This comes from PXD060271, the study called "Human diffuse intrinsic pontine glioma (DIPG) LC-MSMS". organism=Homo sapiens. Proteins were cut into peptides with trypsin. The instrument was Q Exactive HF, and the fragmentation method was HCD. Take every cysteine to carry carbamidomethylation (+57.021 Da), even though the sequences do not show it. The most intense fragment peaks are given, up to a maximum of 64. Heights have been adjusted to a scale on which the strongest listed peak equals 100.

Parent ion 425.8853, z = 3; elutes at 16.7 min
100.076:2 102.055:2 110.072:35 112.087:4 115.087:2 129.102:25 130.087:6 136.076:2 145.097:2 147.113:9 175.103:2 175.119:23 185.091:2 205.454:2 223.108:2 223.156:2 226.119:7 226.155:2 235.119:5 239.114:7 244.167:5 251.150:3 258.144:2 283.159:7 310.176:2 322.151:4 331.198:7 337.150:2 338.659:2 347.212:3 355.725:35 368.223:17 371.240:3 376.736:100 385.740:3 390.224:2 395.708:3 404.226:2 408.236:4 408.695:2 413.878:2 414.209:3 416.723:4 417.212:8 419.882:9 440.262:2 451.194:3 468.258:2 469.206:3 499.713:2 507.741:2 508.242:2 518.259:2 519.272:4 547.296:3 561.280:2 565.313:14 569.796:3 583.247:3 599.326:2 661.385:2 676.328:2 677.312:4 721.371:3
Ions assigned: 102.055 = imm. E; 110.072 = imm. H; 129.102 = y1-H2O+; 130.087 = y1-NH3+; 147.113 = y1+; 226.119 = y4-NH3++; 226.155 = y2-H2O+; 239.114 = b2+; 244.167 = y2+; 283.159 = y5++; 322.151 = b3-H2O+; 331.198 = y3+; 404.226 = y7++; 419.882 = precursor-H2O+++; 451.194 = b4-H2O+; 468.258 = y4+; 469.206 = b4+; 507.741 = b9-H2O++; 508.242 = b9-H2O++ iso1; 519.272 = y9++; 547.296 = y5-H2O+; 561.280 = y10-NH3++; 565.313 = y5+; 569.796 = y10++; 583.247 = b5+
Match: HTTENKPHSPK
Est. probability: 99%
Next best: -
Precursor error: -2.1 ppm | Cleavages seen: 9 of 10 | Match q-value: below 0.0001 | Measured neutral mass: 1274.634 Da